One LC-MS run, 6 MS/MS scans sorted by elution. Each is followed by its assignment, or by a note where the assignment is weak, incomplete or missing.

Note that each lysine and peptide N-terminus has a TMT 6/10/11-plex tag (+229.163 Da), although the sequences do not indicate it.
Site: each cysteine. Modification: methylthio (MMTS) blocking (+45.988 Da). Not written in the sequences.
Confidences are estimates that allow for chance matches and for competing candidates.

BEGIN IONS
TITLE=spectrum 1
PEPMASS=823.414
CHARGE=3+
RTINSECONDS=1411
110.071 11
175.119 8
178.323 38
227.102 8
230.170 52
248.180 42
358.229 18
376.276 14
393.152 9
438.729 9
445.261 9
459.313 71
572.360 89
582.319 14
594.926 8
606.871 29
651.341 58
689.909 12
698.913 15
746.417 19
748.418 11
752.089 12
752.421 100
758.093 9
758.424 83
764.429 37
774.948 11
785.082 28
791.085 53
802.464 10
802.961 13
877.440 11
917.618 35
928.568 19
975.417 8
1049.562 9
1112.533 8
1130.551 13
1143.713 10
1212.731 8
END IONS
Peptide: QSHS[Phospho]PQPSS[Phospho]PEPSKK
Certainty: 0.98
Cleavages seen: 6 of 14
Protein: Junctophilin-1 (Jph1, Q9ET80)
Location: 472-486
Organism: Mus musculus
Order not fixed by the main ion series: S4-S9, P10-E11, P12-K14
Fragment assignments:
m/z 572.36: y6++
m/z 459.31: y4++
m/z 651.34: b4-H3PO4
m/z 230.17: tag ion
m/z 917.62: y4
m/z 606.87: y7-H3PO4++
m/z 358.23: b1
m/z 698.91: y9-H3PO4++
m/z 376.28: y1
m/z 582.32: b3
m/z 110.07: H immonium
m/z 1143.71: y6
m/z 445.26: b2
m/z 438.73: b6-H3PO4++
m/z 1212.73: y7-H3PO4

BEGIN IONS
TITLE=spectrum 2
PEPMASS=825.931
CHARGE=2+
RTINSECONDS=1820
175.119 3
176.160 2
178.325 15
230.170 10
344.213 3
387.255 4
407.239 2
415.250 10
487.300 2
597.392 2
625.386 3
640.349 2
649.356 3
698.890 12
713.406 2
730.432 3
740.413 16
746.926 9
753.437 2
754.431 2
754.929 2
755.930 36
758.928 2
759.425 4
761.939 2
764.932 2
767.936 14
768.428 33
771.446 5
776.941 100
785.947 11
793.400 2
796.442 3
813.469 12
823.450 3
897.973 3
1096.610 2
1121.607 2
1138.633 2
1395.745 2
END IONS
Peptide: GGAPLDT[Phospho]SRVNVR
Certainty: 0.98
Cleavages seen: 7 of 12
Protein: Myosin-binding protein C, fast-type (Mybpc2, Q5XKE0)
Location: 872-884
Organism: Mus musculus
Order not fixed by the main ion series: G1-G2, P4-L5, S8-R9, V10-V12
Fragment assignments:
m/z 776.94: parent-H3PO4++
m/z 740.41: b6
m/z 813.47: y7-H3PO4
m/z 415.25: b3
m/z 230.17: tag ion
m/z 387.26: a3
m/z 175.12: y1
m/z 823.45: b7-H3PO4
m/z 730.43: y6
m/z 344.21: b2
m/z 625.39: b5
m/z 713.41: y6-NH3
m/z 487.30: y4
m/z 1138.63: y10-H3PO4
m/z 407.24: y7-H3PO4++
m/z 597.39: a5
m/z 640.35: b11-H3PO4++

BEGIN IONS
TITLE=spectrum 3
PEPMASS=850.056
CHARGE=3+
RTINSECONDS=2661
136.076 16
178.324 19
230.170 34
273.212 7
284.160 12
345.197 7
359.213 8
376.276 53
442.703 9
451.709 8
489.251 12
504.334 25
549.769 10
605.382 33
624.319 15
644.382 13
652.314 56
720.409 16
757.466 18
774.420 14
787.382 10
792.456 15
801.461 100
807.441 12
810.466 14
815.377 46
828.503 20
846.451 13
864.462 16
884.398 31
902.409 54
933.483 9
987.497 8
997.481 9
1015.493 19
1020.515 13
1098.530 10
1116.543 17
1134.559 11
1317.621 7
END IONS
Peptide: DSGYYSLTAENSS[Phospho]GSDTQK
Certainty: 0.85
Also possible: DSGYYSLTAENS[Phospho]SGSDTQK (0.15)
The site of the modification is ambiguous.
Cleavages seen: 13 of 18
Protein: Titin (Ttn, A2ASS6)
Location: 20754-20772
Organism: Mus musculus
Order not fixed by the main ion series: S2-G3, A9-S13
Fragment assignments (best match):
m/z 652.31: b4
m/z 902.41: b6
m/z 376.28: y1
m/z 815.38: b5
m/z 230.17: tag ion
m/z 605.38: y3
m/z 884.40: b6-H2O
m/z 504.33: y2
m/z 1015.49: b7
m/z 1116.54: b8
m/z 136.08: Y immonium
m/z 864.46: y6
m/z 720.41: y4
m/z 624.32: a4
m/z 846.45: y6-H2O
m/z 1020.52: y8-H3PO4
m/z 489.25: b3
m/z 807.44: y5
m/z 1134.56: y9-H3PO4
m/z 787.38: a5
m/z 1098.53: b8-H2O
m/z 933.48: y7-H3PO4
m/z 997.48: b7-H2O
m/z 987.50: a7
m/z 345.20: b1

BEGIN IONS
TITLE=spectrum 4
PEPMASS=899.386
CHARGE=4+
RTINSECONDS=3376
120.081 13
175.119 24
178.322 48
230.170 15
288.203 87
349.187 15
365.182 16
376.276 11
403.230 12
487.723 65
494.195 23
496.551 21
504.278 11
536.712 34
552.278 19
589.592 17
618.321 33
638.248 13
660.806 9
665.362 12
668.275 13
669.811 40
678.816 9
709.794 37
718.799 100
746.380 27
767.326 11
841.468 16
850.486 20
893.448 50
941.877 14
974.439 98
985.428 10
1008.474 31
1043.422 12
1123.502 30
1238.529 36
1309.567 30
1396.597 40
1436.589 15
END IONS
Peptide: CDGSPRT[Phospho]PPS[Phospho]TPPATANLSADDDFQNTDLR
Certainty: 0.80
Also possible: CDGSPRT[Phospho]PPST[Phospho]PPATANLSADDDFQNTDLR (0.15)
The site of the modification is ambiguous.
Protein: Deoxynucleoside triphosphate triphosphohydrolase SAMHD1 (Samhd1, Q60710)
Location: 46-75
Organism: Mus musculus
Fragment assignments (best match):
m/z 718.80: b11-H3PO4++
m/z 974.44: b7-H3PO4
m/z 288.20: y2
m/z 487.72: b7-H3PO4++
m/z 893.45: y7
m/z 1396.60: y12
m/z 1238.53: y10
m/z 536.71: b7++
m/z 618.32: y5
m/z 1008.47: y8
m/z 1309.57: y11
m/z 1123.50: y9
m/z 746.38: y6
m/z 175.12: y1
m/z 494.20: b2
m/z 552.28: int(PPATAN)
m/z 365.18: y6-NH3++
m/z 1436.59: b11-H3PO4
m/z 230.17: tag ion
m/z 941.88: b15-H2O++
m/z 668.28: b10-H3PO4++
m/z 120.08: F immonium
m/z 638.25: b4
m/z 1043.42: b17++
m/z 403.23: y3
m/z 504.28: y4
m/z 767.33: b12-H3PO4++

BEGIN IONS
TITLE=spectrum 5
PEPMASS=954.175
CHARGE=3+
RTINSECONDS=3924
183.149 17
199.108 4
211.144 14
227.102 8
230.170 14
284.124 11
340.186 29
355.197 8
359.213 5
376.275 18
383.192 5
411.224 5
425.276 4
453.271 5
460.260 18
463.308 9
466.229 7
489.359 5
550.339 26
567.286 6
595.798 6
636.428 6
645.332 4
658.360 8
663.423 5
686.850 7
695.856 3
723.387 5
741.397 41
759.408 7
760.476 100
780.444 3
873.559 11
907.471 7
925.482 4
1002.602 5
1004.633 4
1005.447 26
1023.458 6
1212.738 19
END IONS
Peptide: ETPTTPS[Phospho]PEGVTAAPLEIPISSK
Certainty: 0.75
Also possible: ETPTT[Phospho]PSPEGVTAAPLEIPISSK (0.20)
The site of the modification is ambiguous.
Protein: Nascent polypeptide-associated complex subunit alpha, muscle-specific form (Naca, P70670)
Location: 1394-1416
Organism: Mus musculus
Fragment assignments (best match):
m/z 760.48: y5
m/z 741.40: b5-H2O
m/z 340.19: int(PLE)
m/z 1005.45: b7-H2O
m/z 550.34: y3
m/z 1212.74: y9
m/z 460.26: b2
m/z 376.28: y1
m/z 183.15: int(PL-CO)
m/z 211.14: int(PL)
m/z 230.17: tag ion
m/z 873.56: y6
m/z 284.12: int(PEG)
m/z 463.31: y2
m/z 658.36: b4
m/z 227.10: int(PE)
m/z 759.41: b5
m/z 1023.46: b7
m/z 663.42: y4
m/z 453.27: int(PLEI)
m/z 1002.60: y7
m/z 411.22: int(APLE)
m/z 359.21: b1
m/z 383.19: int(PEGV)
m/z 925.48: b7-H3PO4
m/z 199.11: int(TP)

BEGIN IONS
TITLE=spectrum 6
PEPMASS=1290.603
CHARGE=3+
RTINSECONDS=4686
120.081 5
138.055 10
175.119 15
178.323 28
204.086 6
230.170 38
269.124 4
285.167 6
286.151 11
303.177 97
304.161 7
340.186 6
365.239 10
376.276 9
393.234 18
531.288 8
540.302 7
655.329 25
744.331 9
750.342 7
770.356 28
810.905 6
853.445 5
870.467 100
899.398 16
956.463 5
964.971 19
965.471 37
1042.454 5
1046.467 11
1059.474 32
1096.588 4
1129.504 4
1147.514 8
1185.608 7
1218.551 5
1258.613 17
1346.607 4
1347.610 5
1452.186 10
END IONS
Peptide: YFDDEFTAQSITIT[Phospho]PPDRYDSLDPLELDQR
Certainty: 0.55
Also possible: YFDDEFTAQS[Phospho]ITITPPDRYDSLDPLELDQR (0.25); YFDDEFTAQSIT[Phospho]ITPPDRYDSLDPLELDQR (0.15)
The site of the modification is ambiguous.
Protein: RAC-beta serine/threonine-protein kinase (Akt2, Q60823)
Location: 438-467
Organism: Mus musculus
Fragment assignments (best match):
m/z 870.47: y7
m/z 303.18: y2
m/z 230.17: tag ion
m/z 965.47: y16++ iso1
m/z 770.36: b4
m/z 655.33: b3
m/z 964.97: y16++
m/z 393.23: b1
m/z 899.40: b5
m/z 175.12: y1
m/z 1046.47: b6
m/z 286.15: y2-NH3
m/z 365.24: a1
m/z 744.33: int(PPDRYD)
m/z 1147.51: b7
m/z 531.29: y4
m/z 1185.61: y10
m/z 540.30: b2
m/z 340.19: int(PLE)
m/z 285.17: y2-H2O
m/z 853.45: y7-NH3
m/z 956.46: y16-NH3++
m/z 1347.61: b9 iso1
m/z 120.08: F immonium
m/z 1218.55: b8
m/z 1346.61: b9
m/z 1129.50: b7-H2O

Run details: The biological source of the sample is Mus musculus. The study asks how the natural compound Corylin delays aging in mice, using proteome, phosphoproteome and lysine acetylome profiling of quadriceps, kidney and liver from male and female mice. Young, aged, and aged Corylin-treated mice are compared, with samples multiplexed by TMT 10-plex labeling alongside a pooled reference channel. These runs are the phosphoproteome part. Recorded for this sample: strain: C57BL/6J; material: quadriceps muscle; extract: TiO2 phosphopeptide enrichment (acetyl-lysine flow-through); sex: male; mixed groups: young, aged, aged + Corylin, pooled reference. The peptides result from digestion with trypsin. Spectrometer: Orbitrap Fusion Lumos.